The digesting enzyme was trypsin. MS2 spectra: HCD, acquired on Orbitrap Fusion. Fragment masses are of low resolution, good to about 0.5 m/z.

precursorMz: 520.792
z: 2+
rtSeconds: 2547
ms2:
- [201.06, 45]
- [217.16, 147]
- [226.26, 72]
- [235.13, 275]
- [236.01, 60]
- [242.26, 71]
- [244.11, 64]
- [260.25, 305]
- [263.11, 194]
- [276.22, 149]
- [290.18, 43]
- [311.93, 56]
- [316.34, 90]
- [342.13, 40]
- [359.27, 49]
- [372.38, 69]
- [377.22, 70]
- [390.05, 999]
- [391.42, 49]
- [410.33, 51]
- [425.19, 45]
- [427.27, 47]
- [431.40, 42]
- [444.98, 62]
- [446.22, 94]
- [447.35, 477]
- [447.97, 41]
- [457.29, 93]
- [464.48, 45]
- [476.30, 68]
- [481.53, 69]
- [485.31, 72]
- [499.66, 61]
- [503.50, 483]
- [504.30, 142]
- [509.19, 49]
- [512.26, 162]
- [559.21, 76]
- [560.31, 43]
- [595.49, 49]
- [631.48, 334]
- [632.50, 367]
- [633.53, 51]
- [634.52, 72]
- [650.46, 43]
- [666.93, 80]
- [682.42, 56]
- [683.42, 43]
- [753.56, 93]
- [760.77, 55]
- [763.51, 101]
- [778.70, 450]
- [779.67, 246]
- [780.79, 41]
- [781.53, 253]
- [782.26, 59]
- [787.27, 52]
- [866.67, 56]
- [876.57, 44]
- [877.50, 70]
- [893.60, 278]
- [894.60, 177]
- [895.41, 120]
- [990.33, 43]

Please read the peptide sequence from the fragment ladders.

Precursor neutral mass is 1039.569 Da (m/z 520.792, charge state 2+).

y ladder, starting at 19.018 for water plus a proton, read from the C-terminus:
y2 260.25: +241.23 = a gap that fits K/Q + L/I (order open)
y3 359.27: +99.02 = V
y4 446.22: +86.95 = S
y5 503.50: +57.28 = G
y6 631.48: +127.98 = K/Q
y7 778.70: +147.22 = F
y8 893.60: +114.90 = D
Last y -> MH+ (whole peptide): 146.98 = F

b series, reading in from the N-terminus, initial value a proton (1.007):
b2 263.11: +262.10 = a gap that fits D + F, or D + M(+15.99), or M + M, or V + Y (order open)
b3 410.33: +147.22 = F
b5 595.49: +185.16 = a gap that fits A + N, or G + K/Q (order open)
b6 682.42: +86.93 = S
b7 781.53: +99.11 = V
From the last b ion to the whole peptide (MH+ - H2O): 241.04 = a gap that fits K/Q + L/I (order open)

Result: FDF(K/Q)GSV[gap 241.23], incomplete where a mass is shown.

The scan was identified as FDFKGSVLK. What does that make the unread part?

241.23: LK, 241.179 by calculation
Total: 1039.570 Da calculated, 1039.569 Da from the precursor.

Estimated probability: 0.99
Annotated peaks: 235.13 is a2 | 242.26 is y2-18 | 260.25 is y2 | 263.11 is b2 | 316.34 is y6(2+) | 359.27 is y3 | 390.05 is y7(2+) | 410.33 is b3 | 446.22 is y4 | 447.35 is y8(2+) | 485.31 is y5-18 | 503.50 is y5 | 504.30 is y5 M+1 | 595.49 is b5 | 631.48 is y6 | 682.42 is b6 | 753.56 is a7 | 763.51 is b7-18 | 778.70 is y7 | 779.67 is y7 M+1 | 781.53 is b7 | 877.50 is b8-17 | 893.60 is y8